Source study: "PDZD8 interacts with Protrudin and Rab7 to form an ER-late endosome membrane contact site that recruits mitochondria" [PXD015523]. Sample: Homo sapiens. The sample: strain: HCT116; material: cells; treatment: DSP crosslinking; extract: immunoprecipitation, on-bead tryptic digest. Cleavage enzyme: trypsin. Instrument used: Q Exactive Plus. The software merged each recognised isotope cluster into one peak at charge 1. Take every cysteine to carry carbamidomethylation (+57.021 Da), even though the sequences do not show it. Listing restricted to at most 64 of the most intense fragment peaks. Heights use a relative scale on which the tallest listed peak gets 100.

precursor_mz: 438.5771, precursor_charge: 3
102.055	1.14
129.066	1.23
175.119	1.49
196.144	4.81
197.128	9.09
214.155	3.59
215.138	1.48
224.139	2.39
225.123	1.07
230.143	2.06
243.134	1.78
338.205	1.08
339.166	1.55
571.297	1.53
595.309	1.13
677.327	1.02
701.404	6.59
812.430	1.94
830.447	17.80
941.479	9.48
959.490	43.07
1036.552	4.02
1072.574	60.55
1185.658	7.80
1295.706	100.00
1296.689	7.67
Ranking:
1) QLLEELERQR (99%)
Chemical formula: C55H96N18O19; Monoisotopic mass: 1312.7099 Da; Matched intensity: 56%; Backbone bonds with an ion: 7 of 9; Stretches of unproven order: L6-E7, R8-Q9
Peaks accounted for: 175.119 y1, 230.143 y3^2, 701.404 y5, 830.447 y6, 959.490 y7, 1072.574 y8, 1185.658 y9, 571.297 y4-NH3, 812.430 y6-H2O, 941.479 y7-H2O, 224.139 b2-H2O, 225.123 b2-NH3, 338.205 b3-NH3, 595.309 b5-H2O, 214.155 a2, 215.138 internal-LE-CO, 243.134 internal-LE, 102.055 imm E